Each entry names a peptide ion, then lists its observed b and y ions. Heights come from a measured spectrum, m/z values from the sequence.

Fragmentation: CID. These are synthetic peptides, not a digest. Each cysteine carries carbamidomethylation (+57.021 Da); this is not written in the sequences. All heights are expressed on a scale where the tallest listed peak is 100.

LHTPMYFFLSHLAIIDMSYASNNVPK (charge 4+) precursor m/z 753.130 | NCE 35
225.129 1 b4(2+)
229.142 3 y4(2+)
244.166 34 y2
251.150 3 b2
286.164 1 y5(2+)
329.680 1 y6(2+)
343.234 5 y3
352.198 5 b3
365.198 5 y7(2+)
372.181 1 b6(2+)
445.715 1 b7(2+)
446.730 13 y8(2+)
449.251 1 b4
457.277 3 y4
490.246 3 y9(2+)
519.249 2 b8(2+)
555.766 8 y10(2+)
557.962 3 b14(3+)
571.320 28 y5
580.291 1 b5
591.638 1 y16(3+)
595.657 18 b15(3+)
613.280 4 y11(2+)
619.307 5 b10(2+)
620.649 5 y17(3+)
633.999 5 b16(3+)
658.344 74 y18(3+)
658.352 74 y6
669.822 6 y12(2+)
687.837 6 b11(2+)
707.366 51 y19(3+)
726.364 3 y13(2+)
729.389 83 y7
743.354 4 b6
744.379 32 b12(2+)
756.389 1 y20(3+)
761.044 5 b19(3+)
761.882 2 y14(2+)
779.897 32 b13(2+)
836.439 82 b14(2+)
851.748 1 b22(3+)
886.775 6 y23(3+)
886.954 6 y16(2+)
889.763 28 b23(3+)
892.452 89 y8
892.981 89 b15(2+)
920.457 3 y24(3+)
930.470 3 y17(2+)
950.495 100 b16(2+)
966.144 2 y25(3+)
979.484 13 y9
1016.015 30 b17(2+)
1037.491 1 b8
1059.531 45 b18(2+)
1060.546 37 y19(2+)
1110.525 2 y10
1134.080 2 y20(2+)
1141.063 12 b19(2+)
1150.575 1 b9
1176.581 5 b20(2+)
1215.612 1 y21(2+)
1220.097 3 b21(2+)
1225.552 1 y11
1277.119 1 b22(2+)
1329.658 2 y23(2+)
1374.666 1 b11
1558.787 1 b13
1671.872 1 b14

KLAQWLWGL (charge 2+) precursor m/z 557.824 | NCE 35
189.123 32 y2
221.145 1 b4(2+)
242.186 5 b2
313.223 9 b3
314.184 4 b5(2+)
375.203 51 y3
441.282 37 b4
463.766 14 b7(2+)
488.287 23 y4
492.277 36 b8(2+)
627.361 30 b5
674.366 43 y5
740.445 75 b6
802.425 9 y6
873.462 7 y7
926.525 100 b7
983.546 25 b8
986.546 1 y8

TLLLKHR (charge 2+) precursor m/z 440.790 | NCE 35
175.119 28 y1
215.139 42 b2
277.182 4 y4(2+)
285.205 1 b5(2+)
312.178 58 y2
328.223 48 b3
333.724 100 y5(2+)
390.266 16 y6(2+)
440.273 1 y3
441.307 1 b4
553.357 58 y4
569.402 16 b5
666.441 72 y5
706.461 3 b6
779.525 1 y6

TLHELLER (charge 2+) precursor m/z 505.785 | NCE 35
175.119 2 y1
215.139 2 b2
241.124 1 b4(2+)
265.668 1 y4(2+)
304.162 2 y2
330.190 1 y5(2+)
352.198 7 b3
354.208 1 b6(2+)
398.719 100 y6(2+)
417.246 5 y3
418.729 1 b7(2+)
455.261 5 y7(2+)
481.241 4 b4
530.330 12 y4
594.325 3 b5
659.372 23 y5
707.409 2 b6
796.431 16 y6
836.451 2 b7
909.515 1 y7

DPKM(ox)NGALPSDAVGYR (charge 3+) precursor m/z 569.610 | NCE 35
171.095 2 b3(2+)
175.119 1 y1
198.106 1 y3(2+)
213.087 1 b2
283.158 1 y5(2+)
330.145 1 b6(2+)
338.182 2 y2
341.182 1 b3
365.663 9 b7(2+)
384.188 1 y7(2+)
395.204 8 y3
422.205 71 b8(2+)
432.714 100 y8(2+)
470.731 4 b9(2+)
488.217 1 b4
489.256 14 y9(2+)
494.272 5 y4
514.247 3 b10(2+)
553.285 1 y11(2+)
565.309 1 y5
602.260 1 b5
607.280 6 b12(2+)
610.307 1 y12(2+)
656.814 9 b13(2+)
659.282 1 b6
680.336 4 y6
683.825 1 y13(2+)
685.324 3 b14(2+)
730.319 21 b7
747.872 1 y14(2+)
767.368 9 y7
796.398 3 y15(2+)
843.403 43 b8
864.421 59 y8
977.505 3 y9
1027.488 1 b10

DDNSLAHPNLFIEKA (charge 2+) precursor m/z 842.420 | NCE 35
345.104 1 b3
347.193 9 y3
377.162 1 b7(2+)
417.740 1 y7(2+)
432.136 5 b4
460.277 9 y4
466.266 1 y8(2+)
534.795 3 y9(2+)
539.252 1 b10(2+)
545.220 3 b5
570.314 2 y10(2+)
607.345 14 y5
612.786 5 b11(2+)
616.257 9 b6
626.856 4 y11(2+)
669.328 5 b12(2+)
670.372 8 y12(2+)
720.429 6 y6
727.394 40 y13(2+)
733.849 5 b13(2+)
753.316 67 b7
784.907 40 y14(2+)
797.897 8 b14(2+)
834.472 10 y7
850.369 1 b8
931.525 100 y8
964.412 6 b9
1068.584 47 y9
1077.496 22 b10
1139.621 33 y10
1224.564 34 b11
1252.705 6 y11
1337.648 57 b12
1339.737 6 y12
1453.780 1 y13
1466.691 51 b13

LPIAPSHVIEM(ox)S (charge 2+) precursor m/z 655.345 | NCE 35
211.144 13 b2
253.085 16 y2
324.228 13 b3
358.708 1 b7(2+)
366.173 1 y6(2+)
382.128 18 y3
395.265 31 b4
408.242 5 b8(2+)
409.689 1 y7(2+)
464.784 6 b9(2+)
492.318 2 b5
493.734 2 y9(2+)
495.212 12 y4
529.306 20 b10(2+)
550.276 4 y10(2+)
594.280 10 y5
598.803 66 y11(2+)
602.823 72 b11(2+)
716.409 9 b7
731.339 5 y6
815.477 40 b8
818.371 4 y7
915.424 100 y8
928.561 89 b9
986.461 52 y9
1057.604 48 b10
1099.545 24 y10
1196.598 2 y11
1204.639 1 b11

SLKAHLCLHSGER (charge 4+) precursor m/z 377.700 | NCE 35
152.584 2 y2(2+)
165.113 1 b3(2+)
175.119 16 y1
179.776 2 b5(3+)
181.095 1 y3(2+)
201.123 21 b2
217.471 9 b6(3+)
224.611 12 y4(2+)
233.458 1 y6(3+)
269.161 20 b5(2+)
293.141 7 y5(2+)
304.162 14 y2
324.496 14 y8(3+)
325.703 5 b6(2+)
329.218 1 b3
349.683 17 y6(2+)
354.196 29 b9(3+)
361.183 30 y3
370.182 12 y9(3+)
393.861 15 y10(3+)
400.255 3 b4
402.213 8 b11(3+)
405.718 3 b7(2+)
429.698 15 y7(2+)
436.559 100 y11(3+)
445.228 8 b12(3+)
448.215 35 y4
462.260 5 b8(2+)
474.254 27 y12(3+)
486.240 30 y8(2+)
530.790 13 b9(2+)
537.314 18 b5
554.769 17 y9(2+)
574.306 1 b10(2+)
585.274 6 y5
590.288 13 y10(2+)
650.398 1 b6
654.336 1 y11(2+)
667.338 1 b12(2+)
698.358 5 y6
810.429 1 b7
858.389 1 y7
923.513 1 b8
971.473 1 y8

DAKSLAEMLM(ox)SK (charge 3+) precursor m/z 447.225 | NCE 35
147.113 10 y1
158.087 2 b3(2+)
187.071 11 b2
191.094 1 y3(2+)
234.145 14 y2
247.636 10 y4(2+)
293.663 25 b6(2+)
313.156 61 y5(2+)
315.166 3 b3
358.185 85 b7(2+)
377.677 21 y6(2+)
381.180 49 y3
402.198 10 b4
413.196 13 y7(2+)
423.705 35 b8(2+)
469.738 1 y8(2+)
480.247 37 b9(2+)
494.264 100 y4
513.254 5 y9(2+)
515.282 16 b5
553.765 14 b10(2+)
577.301 39 y10(2+)
586.320 40 b6
597.281 8 b11(2+)
612.820 17 y11(2+)
625.305 65 y5
715.362 67 b7
754.347 15 y6
825.384 1 y7
846.403 18 b8
938.469 1 y8

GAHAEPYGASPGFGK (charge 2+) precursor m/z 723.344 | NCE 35
204.134 1 y2
266.125 9 b3
332.177 1 y7(2+)
337.162 11 b4
351.203 1 y3
363.664 1 b7(2+)
392.175 1 b8(2+)
408.224 1 y4
442.219 1 y9(2+)
466.204 38 b5
471.209 1 b10(2+)
490.745 1 y10(2+)
505.277 22 y5
519.736 1 b11(2+)
548.246 1 b12(2+)
555.267 1 y11(2+)
563.257 1 b6
590.785 1 y12(2+)
592.309 9 y6
621.781 1 b13(2+)
650.291 4 b14(2+)
659.315 39 y13(2+)
663.346 2 y7
694.833 1 y14(2+)
726.321 1 b7
783.342 2 b8
854.379 8 b9
883.431 3 y9
941.411 16 b10
980.484 100 y10
1038.464 1 b11
1095.485 2 b12
1109.526 22 y11
1180.563 19 y12
1242.554 4 b13
1299.575 1 b14
1317.622 1 y13